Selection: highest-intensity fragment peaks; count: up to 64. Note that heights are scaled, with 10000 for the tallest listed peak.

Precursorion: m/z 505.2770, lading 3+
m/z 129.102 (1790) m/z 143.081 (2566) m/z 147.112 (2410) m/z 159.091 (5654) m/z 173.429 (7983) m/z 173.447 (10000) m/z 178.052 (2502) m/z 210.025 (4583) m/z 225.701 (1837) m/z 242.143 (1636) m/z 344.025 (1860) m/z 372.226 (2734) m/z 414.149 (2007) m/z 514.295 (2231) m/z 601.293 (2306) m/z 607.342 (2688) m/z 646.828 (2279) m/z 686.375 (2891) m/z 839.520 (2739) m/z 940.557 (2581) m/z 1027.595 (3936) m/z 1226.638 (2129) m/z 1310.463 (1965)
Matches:
- AAGTWSTLRPTPQK (0.99)
Precursor error: +2.8 ppm | Explained intensity: 44% | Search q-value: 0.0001 | Neutral mass: 1512.809 Da | Order not shown by the fragments: G3-T4, L8-T11, P12-Q13
Interpreted peaks: 159.091 [Imm-W] | 1027.595 [y9] | 686.375 [y12 2+] | 839.520 [y7] | 372.226 [y3] | 607.342 [y10 2+] | 940.557 [y8] | 143.081 [b2] | 147.112 [y1] | 514.295 [y9 2+] | 129.102 [y1-H2O]

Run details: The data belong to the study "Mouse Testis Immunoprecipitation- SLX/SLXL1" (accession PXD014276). The origin of the sample is Mus musculus. The sample: material: testis lysate; treatment: SLX/SLXL1 antibody immunoprecipitation. Proteins were proteolysed with trypsin. Fragmentation was done with HCD.